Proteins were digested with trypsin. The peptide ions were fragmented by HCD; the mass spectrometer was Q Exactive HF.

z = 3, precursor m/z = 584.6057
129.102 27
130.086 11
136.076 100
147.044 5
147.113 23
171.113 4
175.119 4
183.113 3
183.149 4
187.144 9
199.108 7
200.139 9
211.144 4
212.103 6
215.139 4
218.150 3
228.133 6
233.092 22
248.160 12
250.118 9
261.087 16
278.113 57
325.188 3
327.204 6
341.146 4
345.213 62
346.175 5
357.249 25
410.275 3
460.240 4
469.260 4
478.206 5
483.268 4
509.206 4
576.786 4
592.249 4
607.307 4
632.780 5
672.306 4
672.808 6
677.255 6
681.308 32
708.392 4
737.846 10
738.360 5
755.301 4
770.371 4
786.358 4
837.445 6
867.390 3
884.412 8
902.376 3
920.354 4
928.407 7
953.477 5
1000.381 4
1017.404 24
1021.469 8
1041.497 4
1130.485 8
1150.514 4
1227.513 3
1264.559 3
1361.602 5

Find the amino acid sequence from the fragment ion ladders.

From precursor m/z 584.6057 and charge 3+, the neutral mass comes to 1750.795 Da.

y ladder, starting at 19.018 for water plus a proton, read from the C-terminus:
y1 147.113: +128.095 = K
y2 248.160: +101.047 = T
y3 345.213: +97.053 = P
y4 460.240: +115.027 = D
y5 607.307: +147.067 = F
y6 770.371: +163.064 = Y
y7 884.412: +114.041 = N
y8 1021.469: +137.057 = H
y9 1150.514: +129.045 = E
y10 1264.559: +114.045 = N
y11 1361.602: +97.043 = P
MH+ exceeds the last y ion by 390.20, corresponding to a gap of unknown composition

What the steps support is <390.20>PNEHNYFDPTK; they leave the rest open.

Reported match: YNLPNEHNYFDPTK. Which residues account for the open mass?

- YNL: calculated 390.190, observed 390.20
Total: 1750.795 Da calculated, 1750.795 Da from the precursor.

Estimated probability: 99%
Assigned peaks: 129.102 (y1-H2O+), 130.086 (y1-NH3+), 136.076 (Imm-Y), 147.113 (y1+), 171.113 (int. PT-CO), 183.149 (int. LP-CO), 199.108 (int. PT), 200.139 (int. NL-CO), 211.144 (int. LP), 212.103 (int. PN), 228.133 (int. NL), 248.160 (y2+), 250.118 (a2+), 261.087 (b2-NH3+), 278.113 (b2+), 325.188 (int. NLP), 327.204 (y3-H2O+), 341.146 (int. PNE), 345.213 (y3+), 460.240 (y4+), 478.206 (int. PNEH), 592.249 (int. PNEHN), 607.307 (y5+), 632.780 (y10++), 672.306 (y11-H2O++), 672.808 (y11-H2O++ M+1), 681.308 (y11++), 737.846 (y12++), 770.371 (y6+), 786.358 (y13-NH3++), 867.390 (y7-NH3+), 884.412 (y7+), 1021.469 (y8+), 1150.514 (y9+), 1264.559 (y10+), 1361.602 (y11+)